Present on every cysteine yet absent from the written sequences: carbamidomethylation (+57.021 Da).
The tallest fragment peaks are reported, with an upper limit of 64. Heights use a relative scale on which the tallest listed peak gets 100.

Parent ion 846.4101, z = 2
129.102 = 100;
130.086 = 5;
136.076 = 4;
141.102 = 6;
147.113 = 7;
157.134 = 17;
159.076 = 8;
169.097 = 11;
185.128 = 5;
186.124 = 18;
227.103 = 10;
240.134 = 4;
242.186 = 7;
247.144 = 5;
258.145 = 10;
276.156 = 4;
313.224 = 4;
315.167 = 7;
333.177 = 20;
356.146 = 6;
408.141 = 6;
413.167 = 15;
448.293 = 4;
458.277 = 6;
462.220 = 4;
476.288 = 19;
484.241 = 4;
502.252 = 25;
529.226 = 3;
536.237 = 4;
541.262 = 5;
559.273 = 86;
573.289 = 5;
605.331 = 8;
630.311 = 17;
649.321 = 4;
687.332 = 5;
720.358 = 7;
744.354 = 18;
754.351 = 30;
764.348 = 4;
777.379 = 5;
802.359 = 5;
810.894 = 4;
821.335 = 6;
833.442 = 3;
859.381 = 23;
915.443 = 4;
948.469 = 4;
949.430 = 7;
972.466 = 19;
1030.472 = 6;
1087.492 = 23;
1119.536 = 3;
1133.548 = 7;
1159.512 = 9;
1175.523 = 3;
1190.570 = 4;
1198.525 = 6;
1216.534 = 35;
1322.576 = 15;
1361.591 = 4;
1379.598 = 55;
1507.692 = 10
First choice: no confident match

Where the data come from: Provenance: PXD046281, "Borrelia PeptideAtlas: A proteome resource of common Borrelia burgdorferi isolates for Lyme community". This one is from Borreliella burgdorferi. Conditions of this sample: run type: fraction series; strain: B31-5A4; extract: total proteome, high pH reversed-phase fractionation; fraction: fraction 7.